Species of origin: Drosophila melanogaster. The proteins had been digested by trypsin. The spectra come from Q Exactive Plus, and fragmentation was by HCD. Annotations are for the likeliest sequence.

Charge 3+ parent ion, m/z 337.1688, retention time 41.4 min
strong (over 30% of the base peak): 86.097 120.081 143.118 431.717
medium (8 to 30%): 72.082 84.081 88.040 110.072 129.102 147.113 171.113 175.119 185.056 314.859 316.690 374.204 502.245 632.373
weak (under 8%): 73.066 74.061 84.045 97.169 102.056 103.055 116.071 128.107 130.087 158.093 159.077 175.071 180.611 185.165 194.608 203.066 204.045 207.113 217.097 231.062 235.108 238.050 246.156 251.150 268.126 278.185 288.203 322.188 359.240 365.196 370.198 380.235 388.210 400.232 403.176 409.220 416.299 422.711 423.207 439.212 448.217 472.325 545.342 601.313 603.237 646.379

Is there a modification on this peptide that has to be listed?
No, none.

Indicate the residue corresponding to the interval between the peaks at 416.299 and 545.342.
The residue mass of glutamate (E) is 129.043, which matches the gap of 129.043.

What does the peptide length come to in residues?
8 residues in total.

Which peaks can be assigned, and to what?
{"120.081": "immonium F", "86.097": "immonium L/I", "431.717": "y(7)^2", "129.102": "y(1)-H2O", "84.081": "immonium K-NH3", "316.690": "y(5)^2", "374.204": "y(6)^2", "147.113": "y(1)", "632.373": "y(5)", "185.056": "int(DS-H2O)", "88.040": "immonium D", "74.061": "y(1)^2", "231.062": "int(DD)", "130.087": "y(1)-NH3", "203.066": "int(DS)", "422.711": "y(7)-H2O^2", "84.045": "immonium E-H2O", "545.342": "y(4)", "416.299": "y(3)", "235.108": "a(2)", "365.196": "y(6)-H2O^2", "423.207": "y(7)-NH3^2", "102.056": "immonium E", "175.071": "int(DS-CO)"}

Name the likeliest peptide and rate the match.
FDDSERLK
Reliability: very high